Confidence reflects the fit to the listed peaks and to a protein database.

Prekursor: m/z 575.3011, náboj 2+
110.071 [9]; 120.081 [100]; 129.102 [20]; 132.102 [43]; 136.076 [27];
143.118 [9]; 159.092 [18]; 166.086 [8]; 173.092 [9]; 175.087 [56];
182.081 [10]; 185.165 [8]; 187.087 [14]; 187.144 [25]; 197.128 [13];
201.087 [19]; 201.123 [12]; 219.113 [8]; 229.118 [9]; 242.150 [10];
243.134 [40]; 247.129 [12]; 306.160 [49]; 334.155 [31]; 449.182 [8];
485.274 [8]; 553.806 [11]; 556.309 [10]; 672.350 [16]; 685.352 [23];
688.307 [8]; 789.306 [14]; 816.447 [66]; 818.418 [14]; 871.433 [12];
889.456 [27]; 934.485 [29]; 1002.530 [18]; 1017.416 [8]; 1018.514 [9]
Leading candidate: FWDKLQAEL
Est. probability: 99%
Calculated mass: 1148.5866 Da | Cleavages seen: 6 of 8 | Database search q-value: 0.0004 | Protein match: Peroxisomal targeting signal 1 receptor (PEX5, P50542) | Residues whose order the peaks leave open: K4-Q6
Peaks accounted for:
- Imm-F, 120.081
- y1, 132.102
- Imm-W, 159.092
- int. AE-CO, 173.092
- int. AE, 201.087
- int. LQ, 242.150
- y2-H2O, 243.134
- a2, 306.160
- b2, 334.155
- b3, 449.182
- int. DKLQ, 485.274
- b5-H2O, 672.350
- y7, 816.447
- b6, 818.418
- b7, 889.456
- y8, 1002.530

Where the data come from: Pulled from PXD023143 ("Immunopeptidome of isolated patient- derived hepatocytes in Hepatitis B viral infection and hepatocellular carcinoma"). The biological material was derived from Homo sapiens. Conditions of this sample: extract: HLA-I bound peptides (immunoprecipitation). Digestion enzyme: none used. The mass spectrometer used was Orbitrap Fusion Lumos, with HCD as the fragmentation method.